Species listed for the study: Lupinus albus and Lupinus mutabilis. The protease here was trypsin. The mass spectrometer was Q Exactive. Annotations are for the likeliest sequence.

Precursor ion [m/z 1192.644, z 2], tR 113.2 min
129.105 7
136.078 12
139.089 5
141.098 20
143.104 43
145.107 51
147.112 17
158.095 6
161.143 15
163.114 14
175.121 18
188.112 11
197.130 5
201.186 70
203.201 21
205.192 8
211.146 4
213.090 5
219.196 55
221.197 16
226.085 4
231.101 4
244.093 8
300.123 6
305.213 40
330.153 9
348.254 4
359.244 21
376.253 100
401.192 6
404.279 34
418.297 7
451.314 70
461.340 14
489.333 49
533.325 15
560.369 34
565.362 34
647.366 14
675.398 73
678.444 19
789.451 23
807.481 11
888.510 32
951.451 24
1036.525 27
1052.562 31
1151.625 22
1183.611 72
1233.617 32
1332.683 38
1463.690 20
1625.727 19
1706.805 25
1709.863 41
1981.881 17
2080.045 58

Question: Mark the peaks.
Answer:
244.09	internal-NE
305.21	whole tag
348.25	a1
376.25	b1
451.31	y1
461.34	a2
489.33	b2
560.37	b3
565.36	y2
675.40	b4
678.44	y3
789.45	b6
807.48	y4
888.51	b7
1052.56	y6
1151.63	y7
1183.61	precursor-H2O 2+
1233.62	b10
1332.68	b11
1706.81	b14
1709.86	y13

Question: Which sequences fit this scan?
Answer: [+304.2054]-ALADGGVTEDVMNELNK[+304.2054] [good]